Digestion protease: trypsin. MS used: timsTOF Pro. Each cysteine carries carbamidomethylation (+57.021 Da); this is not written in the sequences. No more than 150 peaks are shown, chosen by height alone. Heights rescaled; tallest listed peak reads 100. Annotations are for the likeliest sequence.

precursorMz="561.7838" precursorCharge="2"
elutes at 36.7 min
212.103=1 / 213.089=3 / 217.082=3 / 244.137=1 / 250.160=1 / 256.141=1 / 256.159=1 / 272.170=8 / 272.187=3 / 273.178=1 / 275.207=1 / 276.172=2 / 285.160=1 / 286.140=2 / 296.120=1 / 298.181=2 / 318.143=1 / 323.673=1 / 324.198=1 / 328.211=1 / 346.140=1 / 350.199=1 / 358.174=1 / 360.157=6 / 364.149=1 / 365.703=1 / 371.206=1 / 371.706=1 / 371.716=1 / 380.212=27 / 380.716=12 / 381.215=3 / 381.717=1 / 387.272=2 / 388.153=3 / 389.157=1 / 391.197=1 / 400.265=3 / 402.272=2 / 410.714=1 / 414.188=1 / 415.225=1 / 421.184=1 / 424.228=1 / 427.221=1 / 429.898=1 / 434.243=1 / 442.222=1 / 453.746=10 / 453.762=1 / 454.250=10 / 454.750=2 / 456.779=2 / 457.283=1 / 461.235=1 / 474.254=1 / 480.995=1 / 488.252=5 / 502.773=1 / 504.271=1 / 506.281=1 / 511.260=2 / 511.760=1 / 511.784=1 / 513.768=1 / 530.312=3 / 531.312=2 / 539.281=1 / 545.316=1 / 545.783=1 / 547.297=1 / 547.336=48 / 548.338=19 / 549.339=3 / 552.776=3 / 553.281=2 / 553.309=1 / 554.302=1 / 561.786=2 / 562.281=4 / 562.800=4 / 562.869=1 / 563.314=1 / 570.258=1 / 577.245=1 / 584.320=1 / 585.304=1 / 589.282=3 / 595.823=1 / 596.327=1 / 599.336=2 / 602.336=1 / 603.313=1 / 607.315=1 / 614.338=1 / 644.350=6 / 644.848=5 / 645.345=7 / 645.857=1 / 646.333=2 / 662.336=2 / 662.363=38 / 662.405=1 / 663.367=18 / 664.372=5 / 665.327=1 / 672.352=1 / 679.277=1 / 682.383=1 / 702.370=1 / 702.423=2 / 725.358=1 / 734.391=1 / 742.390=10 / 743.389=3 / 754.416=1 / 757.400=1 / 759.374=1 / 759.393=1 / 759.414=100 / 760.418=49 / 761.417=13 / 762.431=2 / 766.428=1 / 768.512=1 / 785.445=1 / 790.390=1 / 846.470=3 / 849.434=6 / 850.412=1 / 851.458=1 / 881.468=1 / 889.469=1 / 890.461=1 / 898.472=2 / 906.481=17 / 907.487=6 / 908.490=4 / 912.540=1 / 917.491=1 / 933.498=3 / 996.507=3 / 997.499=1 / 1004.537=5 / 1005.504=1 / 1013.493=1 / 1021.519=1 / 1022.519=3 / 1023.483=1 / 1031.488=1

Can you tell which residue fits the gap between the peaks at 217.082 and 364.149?
Spacing 147.067 -> phenylalanine (F), residue mass 147.068.

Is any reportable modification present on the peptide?
No reportable modification.

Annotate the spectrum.
213.089: internal PD | 217.082: b2 | 272.170: y2 | 276.172: internal FK | 346.140: b3-H2O | 360.157: internal DFP | 364.149: b3 | 371.206: y6-H2O++ | 371.706: y6-H2O++ iso1 | 380.212: y6++ | 380.716: y6++ iso1 | 381.215: y6++ iso2 | 381.717: y6++ iso3 | 391.197: internal DFK | 400.265: y3 | 453.746: y7++ | 454.250: y7++ iso1 | 454.750: y7++ iso2 | 488.252: internal PDFK | 511.260: y8++ | 511.760: y8++ iso1 | 530.312: y4-NH3 | 547.336: y4 | 548.338: y4 iso1 | 549.339: y4 iso2 | 552.776: p-H2O++ | 553.281: p-H2O++ iso1 | 561.786: p++ | 585.304: internal PDFKP | 644.350: y5-H2O | 645.345: y5-NH3 | 662.363: y5 | 663.367: y5 iso1 | 664.372: y5 iso2 | 742.390: y6-NH3 | 743.389: y6-NH3 iso1 | 759.414: y6 | 760.418: y6 iso1 | 761.417: y6 iso2 | 889.469: y7-NH3 | 906.481: y7 | 907.487: y7 iso1 | 908.490: y7 iso2 | 1021.519: y8

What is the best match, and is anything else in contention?
TDFPDFKPR
Match confidence: secure, 99%
Alternatives: none

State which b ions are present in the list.
b2 and b3.

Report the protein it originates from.
Uncharacterized protein (B3G3W6), residues 194 to 202; it is shared, with other genes numbering 2.

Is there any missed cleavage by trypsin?
No.